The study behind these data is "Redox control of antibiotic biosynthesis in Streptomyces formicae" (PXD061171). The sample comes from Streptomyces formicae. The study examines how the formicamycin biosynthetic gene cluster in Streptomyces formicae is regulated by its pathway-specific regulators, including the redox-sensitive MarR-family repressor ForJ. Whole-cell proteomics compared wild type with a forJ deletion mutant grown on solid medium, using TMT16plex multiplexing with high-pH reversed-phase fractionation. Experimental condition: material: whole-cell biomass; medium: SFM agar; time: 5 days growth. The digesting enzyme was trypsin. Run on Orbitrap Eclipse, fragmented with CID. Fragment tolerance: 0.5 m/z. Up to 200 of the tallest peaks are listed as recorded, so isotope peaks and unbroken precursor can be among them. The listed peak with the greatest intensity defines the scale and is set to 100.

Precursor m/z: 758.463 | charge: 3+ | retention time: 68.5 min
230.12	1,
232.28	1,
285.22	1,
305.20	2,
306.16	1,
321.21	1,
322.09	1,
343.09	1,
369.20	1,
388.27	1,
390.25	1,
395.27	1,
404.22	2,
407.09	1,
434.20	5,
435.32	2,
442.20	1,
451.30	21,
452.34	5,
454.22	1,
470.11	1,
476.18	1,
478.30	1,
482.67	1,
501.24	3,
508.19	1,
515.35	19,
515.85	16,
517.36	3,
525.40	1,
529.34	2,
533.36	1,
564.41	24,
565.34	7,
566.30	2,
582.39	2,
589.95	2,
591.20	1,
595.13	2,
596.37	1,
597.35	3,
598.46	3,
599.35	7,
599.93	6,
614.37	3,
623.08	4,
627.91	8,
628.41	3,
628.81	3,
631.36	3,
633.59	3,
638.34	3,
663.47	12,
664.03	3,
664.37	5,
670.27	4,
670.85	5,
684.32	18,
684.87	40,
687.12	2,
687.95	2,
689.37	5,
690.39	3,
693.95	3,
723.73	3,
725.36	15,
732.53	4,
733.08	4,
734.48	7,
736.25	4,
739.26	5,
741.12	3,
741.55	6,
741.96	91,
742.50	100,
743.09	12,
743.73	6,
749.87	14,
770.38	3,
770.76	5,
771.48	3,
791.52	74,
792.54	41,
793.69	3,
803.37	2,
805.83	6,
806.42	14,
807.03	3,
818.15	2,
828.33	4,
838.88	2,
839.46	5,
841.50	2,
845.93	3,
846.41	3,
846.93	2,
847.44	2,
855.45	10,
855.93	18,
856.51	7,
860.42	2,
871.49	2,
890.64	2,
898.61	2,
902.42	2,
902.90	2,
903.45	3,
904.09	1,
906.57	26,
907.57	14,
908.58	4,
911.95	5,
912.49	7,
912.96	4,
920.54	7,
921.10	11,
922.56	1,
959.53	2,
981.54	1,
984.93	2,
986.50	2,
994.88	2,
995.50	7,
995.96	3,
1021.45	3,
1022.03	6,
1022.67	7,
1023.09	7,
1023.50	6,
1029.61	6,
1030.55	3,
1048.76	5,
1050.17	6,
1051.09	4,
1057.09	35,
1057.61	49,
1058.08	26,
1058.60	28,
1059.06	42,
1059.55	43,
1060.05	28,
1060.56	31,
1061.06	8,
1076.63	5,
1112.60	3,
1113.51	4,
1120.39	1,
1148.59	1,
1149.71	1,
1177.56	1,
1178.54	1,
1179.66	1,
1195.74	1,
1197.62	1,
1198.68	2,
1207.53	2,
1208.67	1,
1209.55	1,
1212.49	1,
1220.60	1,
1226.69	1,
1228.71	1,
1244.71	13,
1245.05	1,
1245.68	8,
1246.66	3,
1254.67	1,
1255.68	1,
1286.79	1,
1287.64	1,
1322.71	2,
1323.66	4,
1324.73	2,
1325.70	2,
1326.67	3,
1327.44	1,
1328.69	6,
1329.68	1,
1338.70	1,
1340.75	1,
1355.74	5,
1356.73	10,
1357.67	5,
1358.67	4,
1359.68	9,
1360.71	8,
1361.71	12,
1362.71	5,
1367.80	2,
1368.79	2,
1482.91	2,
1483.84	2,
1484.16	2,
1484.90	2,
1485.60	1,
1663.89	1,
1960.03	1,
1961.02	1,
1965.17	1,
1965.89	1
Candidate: [+304.2071]-EYK[+304.2071]PAGLDGAVLK[+304.2071] (prob. 0.99)
PTMs: a TMTpro tag on the N-terminus, a TMTpro tag on K3 and a TMTpro tag on K13; Formula: C86[13C]21H176N18[15N]6O28; Organism: Streptomyces formicae; Order not fixed by the main ion series: P4-A5
Assignments:
mz,ion
741.96,b8 2+
791.52,y5
792.54,y5 isotope
684.87,b7 2+
906.57,y6
564.41,y2
451.30,y1
515.35,b3 2+
855.93,b11 2+
806.42,b10 2+
907.57,y6 isotope
1244.71,y10
663.47,y3
627.91,b6 2+
920.54,y12 2+
734.48,y4
599.35,b5 2+
1029.61,b3
1076.63,y8
452.34,y1 isotope
1030.55,b3 isotope
597.35,b2
1483.84,b8 isotope
1482.91,b8